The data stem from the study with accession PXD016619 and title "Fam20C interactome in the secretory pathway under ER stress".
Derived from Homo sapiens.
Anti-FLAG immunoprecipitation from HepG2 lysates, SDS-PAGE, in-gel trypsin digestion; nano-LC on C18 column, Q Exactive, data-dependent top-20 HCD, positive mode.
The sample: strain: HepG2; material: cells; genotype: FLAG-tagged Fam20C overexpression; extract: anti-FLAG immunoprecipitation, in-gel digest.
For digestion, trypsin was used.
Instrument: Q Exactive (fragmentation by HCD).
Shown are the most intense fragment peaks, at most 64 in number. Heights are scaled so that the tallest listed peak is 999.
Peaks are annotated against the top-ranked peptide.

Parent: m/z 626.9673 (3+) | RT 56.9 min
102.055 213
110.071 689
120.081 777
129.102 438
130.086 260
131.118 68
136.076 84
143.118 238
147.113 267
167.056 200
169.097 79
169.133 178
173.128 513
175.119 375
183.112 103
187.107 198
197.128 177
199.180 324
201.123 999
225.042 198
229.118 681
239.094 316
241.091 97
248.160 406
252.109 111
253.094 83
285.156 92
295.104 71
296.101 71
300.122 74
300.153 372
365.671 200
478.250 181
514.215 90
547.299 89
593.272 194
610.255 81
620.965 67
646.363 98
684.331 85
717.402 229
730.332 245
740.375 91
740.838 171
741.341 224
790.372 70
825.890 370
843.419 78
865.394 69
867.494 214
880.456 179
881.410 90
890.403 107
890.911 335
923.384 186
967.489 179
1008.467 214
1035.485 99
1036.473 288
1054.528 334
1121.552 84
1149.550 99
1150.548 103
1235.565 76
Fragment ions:
147.113 y1 +K
248.160 y2 +T
478.250 y4 +TE
593.272 y5 +D
730.332 y6 +H
365.671 y6²⁺
843.419 y7 +I
740.838 y13²⁺
790.372 y14²⁺ +V
825.890 y15²⁺ +A
890.403 y16²⁺ +E
229.118 b2 +VE
300.153 b3 +A
923.384 b9
1036.473 b10 +I
1149.550 b11 +I
129.102 y1-H2O
130.086 y1-NH3
881.410 y16-H2O²⁺
201.123 a2
620.965 p-H2O³⁺
253.094 HD internal
285.156 AVN internal
102.055 immonium E
110.071 immonium H
741.341 y13²⁺ isotope
1150.548 b11 isotope
Best hit: VEAVNMAEGIIHDTETK + a sodium ion in place of a proton (+21.982 Da) (site open), 0.90
From protein: Stress-70 protein, mitochondrial (HSPA9, P38646) | Position in protein: 579-595 | Species: Homo sapiens | Precursor neutral mass: 1877.880 Da